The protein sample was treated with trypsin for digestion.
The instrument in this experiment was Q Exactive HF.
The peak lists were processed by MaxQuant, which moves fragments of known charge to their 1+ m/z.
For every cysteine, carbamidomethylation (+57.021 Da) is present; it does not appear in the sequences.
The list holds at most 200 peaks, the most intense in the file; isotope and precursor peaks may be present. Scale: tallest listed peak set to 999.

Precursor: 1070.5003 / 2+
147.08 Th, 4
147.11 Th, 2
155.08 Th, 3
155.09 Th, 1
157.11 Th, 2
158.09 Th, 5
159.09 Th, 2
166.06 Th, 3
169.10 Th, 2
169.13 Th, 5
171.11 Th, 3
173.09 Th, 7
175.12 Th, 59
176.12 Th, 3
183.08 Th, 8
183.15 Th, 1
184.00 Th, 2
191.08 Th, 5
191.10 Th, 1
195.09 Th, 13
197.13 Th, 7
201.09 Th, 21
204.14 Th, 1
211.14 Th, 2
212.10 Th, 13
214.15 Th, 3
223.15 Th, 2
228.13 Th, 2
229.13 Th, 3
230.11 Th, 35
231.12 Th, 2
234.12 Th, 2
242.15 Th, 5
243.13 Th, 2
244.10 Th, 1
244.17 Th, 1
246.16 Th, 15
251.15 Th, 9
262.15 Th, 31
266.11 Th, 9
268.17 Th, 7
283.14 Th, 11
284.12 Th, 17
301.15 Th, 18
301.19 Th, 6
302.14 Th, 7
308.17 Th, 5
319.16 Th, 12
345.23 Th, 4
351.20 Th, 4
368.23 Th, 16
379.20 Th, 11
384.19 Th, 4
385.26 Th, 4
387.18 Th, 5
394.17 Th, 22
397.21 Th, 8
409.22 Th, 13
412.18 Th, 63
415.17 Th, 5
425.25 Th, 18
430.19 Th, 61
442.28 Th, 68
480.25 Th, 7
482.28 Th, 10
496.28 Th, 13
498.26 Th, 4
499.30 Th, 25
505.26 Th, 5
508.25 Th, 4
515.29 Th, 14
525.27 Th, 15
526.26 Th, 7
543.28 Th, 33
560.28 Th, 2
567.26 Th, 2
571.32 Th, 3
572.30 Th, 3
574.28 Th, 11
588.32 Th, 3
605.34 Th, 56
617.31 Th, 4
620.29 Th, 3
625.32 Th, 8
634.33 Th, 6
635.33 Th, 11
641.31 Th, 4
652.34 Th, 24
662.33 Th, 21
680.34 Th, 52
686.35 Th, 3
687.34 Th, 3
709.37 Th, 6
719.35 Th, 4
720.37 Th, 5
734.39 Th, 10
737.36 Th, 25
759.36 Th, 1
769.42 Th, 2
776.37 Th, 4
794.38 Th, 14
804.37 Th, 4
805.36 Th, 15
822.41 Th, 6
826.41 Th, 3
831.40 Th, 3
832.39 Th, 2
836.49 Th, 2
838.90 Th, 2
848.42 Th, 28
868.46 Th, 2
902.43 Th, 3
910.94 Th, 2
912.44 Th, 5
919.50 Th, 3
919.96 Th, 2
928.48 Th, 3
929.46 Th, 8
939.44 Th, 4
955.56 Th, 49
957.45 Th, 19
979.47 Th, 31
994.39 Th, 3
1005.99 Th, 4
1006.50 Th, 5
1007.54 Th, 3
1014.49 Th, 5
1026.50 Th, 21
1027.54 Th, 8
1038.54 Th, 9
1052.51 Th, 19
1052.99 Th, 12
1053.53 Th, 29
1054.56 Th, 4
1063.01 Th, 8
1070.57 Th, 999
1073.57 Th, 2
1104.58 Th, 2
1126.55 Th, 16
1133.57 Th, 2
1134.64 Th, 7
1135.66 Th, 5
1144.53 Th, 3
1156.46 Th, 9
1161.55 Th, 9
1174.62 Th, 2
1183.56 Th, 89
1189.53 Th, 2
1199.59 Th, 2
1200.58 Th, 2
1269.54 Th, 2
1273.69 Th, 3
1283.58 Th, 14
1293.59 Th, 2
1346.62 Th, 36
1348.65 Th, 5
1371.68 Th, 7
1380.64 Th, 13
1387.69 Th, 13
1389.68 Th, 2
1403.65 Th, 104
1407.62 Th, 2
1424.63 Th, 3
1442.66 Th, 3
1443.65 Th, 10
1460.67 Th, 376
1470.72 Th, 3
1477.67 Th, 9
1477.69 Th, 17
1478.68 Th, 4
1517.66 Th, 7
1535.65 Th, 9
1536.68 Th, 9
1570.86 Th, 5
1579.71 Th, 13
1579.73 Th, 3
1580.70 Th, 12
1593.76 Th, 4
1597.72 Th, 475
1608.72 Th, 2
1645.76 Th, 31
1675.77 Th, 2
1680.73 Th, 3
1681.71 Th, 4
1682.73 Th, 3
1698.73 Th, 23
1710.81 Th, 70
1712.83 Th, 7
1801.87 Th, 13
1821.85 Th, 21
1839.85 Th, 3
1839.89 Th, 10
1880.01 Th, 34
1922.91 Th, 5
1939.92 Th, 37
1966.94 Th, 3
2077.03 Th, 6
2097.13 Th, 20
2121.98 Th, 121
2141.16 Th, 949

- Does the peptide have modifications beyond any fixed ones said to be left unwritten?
  Negative.

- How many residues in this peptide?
  The peptide is 19 residues long.

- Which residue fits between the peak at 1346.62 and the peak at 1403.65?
  The peaks are 57.03 apart, matching glycine (G) with residue mass 57.02.

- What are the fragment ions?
  157.11 is y1-H2O; 158.09 is y1-NH3; 169.13 is int(PV-CO); 171.11 is int(VA); 173.09 is a2; 175.12 is y1; 176.12 is y1 iso1; 183.08 is b2-H2O; 195.09 is int(HG); 197.13 is int(PV); 201.09 is b2; 212.10 is int(TQ-H2O); 214.15 is int(QI-CO); 223.15 is int(IH-CO); 229.13 is y2-NH3; 230.11 is int(TQ); 231.12 is int(TQ) iso1; 242.15 is int(QI); 244.10 is int(NE); 246.16 is y2; 251.15 is int(IH); 268.17 is int(PVA); 283.14 is int(ATQ-H2O); 284.12 is b3-H2O; 301.15 is int(ATQ); 302.14 is b3; 345.23 is y3; 412.18 is b4-H2O; 415.17 is int(HGGY); 425.25 is y4-NH3; 430.19 is b4; 442.28 is y4; 515.29 is a5; 525.27 is b5-H2O; 543.28 is b5; 588.32 is y5-NH3; 605.34 is y5; 652.34 is a6; 662.33 is b6-H2O; 680.34 is b6; 719.35 is b7-H2O; 734.39 is y6; 737.36 is b7; 776.37 is b8-H2O; 794.38 is b8; 831.40 is y7-NH3; 848.42 is y7; 910.94 is y16-H2O++; 957.45 is b9; 979.47 is y8; 1005.99 is y18++; 1126.55 is y9; 1183.56 is y10; 1346.62 is y11; 1403.65 is y12; 1442.66 is y13-H2O; 1443.65 is y13-NH3; 1460.67 is y13; 1517.66 is b14-H2O; 1579.71 is y14-H2O; 1580.70 is y14-H2O iso1; 1597.72 is y14; 1680.73 is b15-H2O; 1698.73 is b15; 1710.81 is y15; 1821.85 is y16-NH3; 1939.92 is y17

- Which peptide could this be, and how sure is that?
  EATQIHGGYGFMNEYPVAR
Certainty: almost certain

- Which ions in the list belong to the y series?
  y1, y2, y3, y4, y5, y6, y7, y8, y9, y10, y11, y12, y13, y14, y15, y17 and y18.